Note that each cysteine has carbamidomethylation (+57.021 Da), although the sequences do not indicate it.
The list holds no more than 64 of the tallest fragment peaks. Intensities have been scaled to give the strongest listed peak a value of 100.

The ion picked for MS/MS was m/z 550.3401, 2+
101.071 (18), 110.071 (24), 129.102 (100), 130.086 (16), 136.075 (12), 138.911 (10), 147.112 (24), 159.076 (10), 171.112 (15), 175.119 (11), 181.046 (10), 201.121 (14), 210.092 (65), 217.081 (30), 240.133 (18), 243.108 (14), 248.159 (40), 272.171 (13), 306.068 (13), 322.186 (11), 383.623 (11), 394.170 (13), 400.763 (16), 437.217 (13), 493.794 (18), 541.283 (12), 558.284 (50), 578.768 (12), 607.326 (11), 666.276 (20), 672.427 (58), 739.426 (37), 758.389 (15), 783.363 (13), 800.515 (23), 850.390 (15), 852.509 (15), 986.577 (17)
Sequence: IGEKPTLITK
Match probability: 0.99
PTMs: none
Elemental formula: C50H90N12O15
Monoisotopic mass: 1098.6649 Da
Precursor error: +0.7 ppm
Intensity explained: 45%
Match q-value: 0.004
Protein: Tauropine dehydrogenase-like (LOC116289858, A0A6P8H880)
Position in protein: 191-200
Precursor neutral mass: 1098.666 Da
Specificity: one end was not made by the enzyme
Order taken from the database: P5-L7
Identified fragments: 129.10 -> y1-H2O, 130.09 -> y1-NH3, 147.11 -> y1, 171.11 -> b2, 248.16 -> y2, 400.76 -> y7^2+, 493.79 -> y9^2+, 672.43 -> y6, 739.43 -> b7, 800.52 -> y7, 852.51 -> b8, 986.58 -> y9

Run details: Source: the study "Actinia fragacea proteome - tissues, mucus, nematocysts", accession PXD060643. Organism of origin: Actinia fragacea. Digestion was done with trypsin. Note that the instrument was Q Exactive HF.